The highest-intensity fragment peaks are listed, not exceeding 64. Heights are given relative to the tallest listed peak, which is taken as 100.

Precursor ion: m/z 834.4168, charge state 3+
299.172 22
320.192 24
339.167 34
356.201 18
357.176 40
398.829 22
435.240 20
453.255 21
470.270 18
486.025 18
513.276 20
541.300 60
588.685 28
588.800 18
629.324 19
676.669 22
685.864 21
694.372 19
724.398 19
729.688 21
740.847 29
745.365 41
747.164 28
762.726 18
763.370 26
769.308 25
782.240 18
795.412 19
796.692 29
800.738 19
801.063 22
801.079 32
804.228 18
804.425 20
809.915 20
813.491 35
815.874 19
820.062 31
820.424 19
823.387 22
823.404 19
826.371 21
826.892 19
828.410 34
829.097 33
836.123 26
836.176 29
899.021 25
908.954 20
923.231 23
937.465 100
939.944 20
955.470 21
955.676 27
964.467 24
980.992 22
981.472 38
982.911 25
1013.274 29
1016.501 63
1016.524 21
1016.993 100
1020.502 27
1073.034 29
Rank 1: TPASLASGEGNEIVHQQSKNHPLS
Match confidence: fairly confident
PTMs: none; Formula: C105H169N33O38; Calculated monoisotopic mass: 2500.2306 Da; Mass error: -0.8 ppm; Matched intensity: 31%; Bonds covered: 7 of 23; Residues the ladder does not order: P2-S4, E9-E12, I13-S24
Fragment matches: 339.17 is b4-H2O; 357.18 is b4; 435.24 is y4-H2O; 470.27 is b5; 541.30 is b6; 629.32 is y11-NH3++; 685.86 is y12-NH3++; 694.37 is y12++; 800.74 is y23+++; 801.08 is y23+++ 13C; 828.41 is parent-H2O+++; 908.95 is y16++; 937.47 is y17++; 980.99 is y18++; 1016.50 is y19++; 1073.03 is y20++

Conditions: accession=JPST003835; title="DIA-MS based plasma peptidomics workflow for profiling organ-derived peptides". Biological source: Mus musculus. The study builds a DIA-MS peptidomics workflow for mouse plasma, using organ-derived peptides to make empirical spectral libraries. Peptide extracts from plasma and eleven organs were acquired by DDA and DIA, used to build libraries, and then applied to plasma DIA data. Sample conditions: material: kidney; extract: endogenous peptide extract. The peptides under study were measured in the absence of a protease digestion step. Run on timsTOF HT.